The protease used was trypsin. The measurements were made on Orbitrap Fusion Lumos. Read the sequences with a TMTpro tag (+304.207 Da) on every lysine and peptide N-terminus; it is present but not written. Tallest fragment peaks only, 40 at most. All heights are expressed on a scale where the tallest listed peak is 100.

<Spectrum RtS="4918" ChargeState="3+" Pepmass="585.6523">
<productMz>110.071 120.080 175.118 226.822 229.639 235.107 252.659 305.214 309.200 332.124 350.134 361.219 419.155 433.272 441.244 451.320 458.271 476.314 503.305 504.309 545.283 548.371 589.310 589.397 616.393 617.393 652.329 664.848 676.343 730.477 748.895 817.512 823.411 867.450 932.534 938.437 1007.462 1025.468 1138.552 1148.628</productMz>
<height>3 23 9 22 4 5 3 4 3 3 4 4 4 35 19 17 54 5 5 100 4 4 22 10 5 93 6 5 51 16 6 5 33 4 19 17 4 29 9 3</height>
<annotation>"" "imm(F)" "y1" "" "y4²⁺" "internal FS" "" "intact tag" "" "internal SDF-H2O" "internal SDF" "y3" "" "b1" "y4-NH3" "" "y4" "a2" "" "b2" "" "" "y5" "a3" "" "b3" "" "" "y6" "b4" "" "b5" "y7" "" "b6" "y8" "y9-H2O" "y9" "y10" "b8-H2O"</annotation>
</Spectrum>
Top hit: QALLSDFSMPSVR, 0.99
PTMs: only the fixed ones; Error: -0.4 ppm; Matched intensity: 86%; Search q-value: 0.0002; Neutral mass: 1753.935 Da